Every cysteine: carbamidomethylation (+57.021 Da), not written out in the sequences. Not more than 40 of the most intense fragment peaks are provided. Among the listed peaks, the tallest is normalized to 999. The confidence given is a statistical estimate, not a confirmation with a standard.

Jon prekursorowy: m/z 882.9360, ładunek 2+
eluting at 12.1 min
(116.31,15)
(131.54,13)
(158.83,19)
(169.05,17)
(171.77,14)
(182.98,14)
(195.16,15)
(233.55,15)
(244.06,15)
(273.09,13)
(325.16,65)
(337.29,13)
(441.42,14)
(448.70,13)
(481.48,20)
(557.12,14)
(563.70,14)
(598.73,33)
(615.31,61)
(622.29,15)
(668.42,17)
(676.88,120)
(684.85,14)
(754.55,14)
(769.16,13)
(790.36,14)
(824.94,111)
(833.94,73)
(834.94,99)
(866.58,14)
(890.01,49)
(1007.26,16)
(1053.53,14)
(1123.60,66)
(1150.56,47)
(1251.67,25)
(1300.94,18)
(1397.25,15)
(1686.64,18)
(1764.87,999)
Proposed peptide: LRES(+79.97)ERVTVETHTK
How sure: 25%
Could also be: LRESERVTVETHT(+79.97)K 20%; TSQVGAASAPAKES(+79.97)PRK 15%; LRESERVT(+79.97)VETHTK 10%; none of these 30%
Assignments for the first candidate:
(116.31,15) = unknown
(131.54,13) = unknown
(158.83,19) = unknown
(169.05,17) = unknown
(171.77,14) = unknown
(182.98,14) = unknown
(195.16,15) = unknown
(233.55,15) = unknown
(244.06,15) = unknown
(273.09,13) = unknown
(325.16,65) = unknown
(337.29,13) = unknown
(441.42,14) = unknown
(448.70,13) = unknown
(481.48,20) = unknown
(557.12,14) = unknown
(563.70,14) = unknown
(598.73,33) = unknown
(615.31,61) = y5
(622.29,15) = unknown
(668.42,17) = unknown
(676.88,120) = unknown
(684.85,14) = unknown
(754.55,14) = unknown
(769.16,13) = unknown
(790.36,14) = unknown
(824.94,111) = unknown
(833.94,73) = parent-H3PO4 2+
(834.94,99) = unknown
(866.58,14) = unknown
(890.01,49) = unknown
(1007.26,16) = unknown
(1053.53,14) = unknown
(1123.60,66) = unknown
(1150.56,47) = b9
(1251.67,25) = unknown
(1300.94,18) = unknown
(1397.25,15) = unknown
(1686.64,18) = unknown
(1764.87,999) = parent

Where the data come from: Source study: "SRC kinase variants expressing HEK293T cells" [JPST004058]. Sample origin: Homo sapiens. Recorded for this sample: strain: HEK293T; material: cell lysate; extract: TiO2 phosphopeptide enrichment. Peptides were generated by digestion with trypsin.